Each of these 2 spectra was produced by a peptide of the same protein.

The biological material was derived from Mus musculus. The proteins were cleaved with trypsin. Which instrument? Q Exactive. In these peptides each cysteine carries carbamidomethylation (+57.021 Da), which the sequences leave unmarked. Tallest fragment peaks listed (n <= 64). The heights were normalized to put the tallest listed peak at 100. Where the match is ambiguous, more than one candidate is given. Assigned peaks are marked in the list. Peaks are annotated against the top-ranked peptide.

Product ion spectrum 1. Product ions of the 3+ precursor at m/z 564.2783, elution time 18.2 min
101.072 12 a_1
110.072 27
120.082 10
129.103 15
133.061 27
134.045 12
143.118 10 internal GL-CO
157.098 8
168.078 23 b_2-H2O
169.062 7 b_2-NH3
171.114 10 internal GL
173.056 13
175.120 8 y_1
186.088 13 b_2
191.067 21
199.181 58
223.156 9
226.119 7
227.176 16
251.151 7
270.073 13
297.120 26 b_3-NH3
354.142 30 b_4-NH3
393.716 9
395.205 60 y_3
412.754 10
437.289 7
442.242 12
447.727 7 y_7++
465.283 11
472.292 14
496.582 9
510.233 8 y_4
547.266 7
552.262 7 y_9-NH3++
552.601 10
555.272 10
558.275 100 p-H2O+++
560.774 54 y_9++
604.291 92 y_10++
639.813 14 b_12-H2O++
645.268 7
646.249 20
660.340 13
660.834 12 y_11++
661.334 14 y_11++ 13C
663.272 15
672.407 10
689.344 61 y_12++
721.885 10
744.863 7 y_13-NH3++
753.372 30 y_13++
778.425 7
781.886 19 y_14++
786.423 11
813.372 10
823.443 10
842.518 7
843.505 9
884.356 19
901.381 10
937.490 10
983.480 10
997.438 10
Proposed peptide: QGQGLSPERVEDYGR (99%)

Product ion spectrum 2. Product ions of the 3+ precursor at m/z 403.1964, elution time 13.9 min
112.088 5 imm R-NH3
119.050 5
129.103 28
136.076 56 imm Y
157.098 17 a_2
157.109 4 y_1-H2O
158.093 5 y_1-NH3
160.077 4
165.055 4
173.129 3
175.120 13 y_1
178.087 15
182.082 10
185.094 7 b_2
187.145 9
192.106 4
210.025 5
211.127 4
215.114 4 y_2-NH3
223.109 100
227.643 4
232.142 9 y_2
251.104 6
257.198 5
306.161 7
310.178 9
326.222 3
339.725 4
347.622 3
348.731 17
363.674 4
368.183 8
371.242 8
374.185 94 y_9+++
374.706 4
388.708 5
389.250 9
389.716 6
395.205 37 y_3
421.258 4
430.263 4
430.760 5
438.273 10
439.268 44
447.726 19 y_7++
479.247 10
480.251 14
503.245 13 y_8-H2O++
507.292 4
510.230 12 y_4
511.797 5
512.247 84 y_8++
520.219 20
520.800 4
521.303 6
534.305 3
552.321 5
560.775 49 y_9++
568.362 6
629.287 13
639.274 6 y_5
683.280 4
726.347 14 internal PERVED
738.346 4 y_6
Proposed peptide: SPERVEDYGR (99%)

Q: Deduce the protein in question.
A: Protamine-2 (Prm2, P07978).

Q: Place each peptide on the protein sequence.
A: QGQGLSPERVEDYGR (28-42), SPERVEDYGR (33-42).

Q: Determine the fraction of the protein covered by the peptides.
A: The covered part amounts to 15 of 107 residues (14%).